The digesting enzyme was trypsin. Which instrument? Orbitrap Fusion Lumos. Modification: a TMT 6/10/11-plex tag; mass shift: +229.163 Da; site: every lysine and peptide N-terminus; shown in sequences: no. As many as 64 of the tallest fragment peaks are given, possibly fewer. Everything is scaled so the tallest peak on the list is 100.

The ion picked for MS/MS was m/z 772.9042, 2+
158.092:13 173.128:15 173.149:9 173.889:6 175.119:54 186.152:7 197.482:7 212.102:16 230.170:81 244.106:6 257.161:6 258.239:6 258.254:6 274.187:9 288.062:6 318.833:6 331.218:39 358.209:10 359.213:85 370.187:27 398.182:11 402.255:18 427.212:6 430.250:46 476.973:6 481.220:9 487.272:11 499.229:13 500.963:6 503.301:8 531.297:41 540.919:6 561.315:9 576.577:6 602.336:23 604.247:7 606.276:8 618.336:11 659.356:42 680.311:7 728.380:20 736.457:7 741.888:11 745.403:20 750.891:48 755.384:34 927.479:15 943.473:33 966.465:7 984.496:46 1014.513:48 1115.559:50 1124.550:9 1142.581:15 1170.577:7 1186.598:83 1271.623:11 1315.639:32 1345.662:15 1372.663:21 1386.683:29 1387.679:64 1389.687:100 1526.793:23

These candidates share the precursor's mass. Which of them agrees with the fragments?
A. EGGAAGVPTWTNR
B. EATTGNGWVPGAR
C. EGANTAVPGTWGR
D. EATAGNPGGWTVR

D, that is, EATAGNPGGWTVR. A count of matched b and y ions gives 3 for A, 7 for B, 4 for C and 17 for D.

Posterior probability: 0.99
Annotation:
158.09	y1-NH3
175.12	y1
212.10	int(NP)
230.17	tag ion
244.11	int(GW)
257.16	y2-NH3
274.19	y2
331.22	a1
358.21	y3-NH3
359.21	b1
398.18	int(PGGW)
402.26	a2
430.25	b2
499.23	int(PGGWT)
503.30	a3
531.30	b3
561.32	y4
602.34	b4
618.34	y5
659.36	b5
755.38	b6-H2O
927.48	b8
943.47	y9
984.50	b9
1014.51	y10
1115.56	y11
1142.58	a10
1170.58	b10
1186.60	y12
1271.62	b11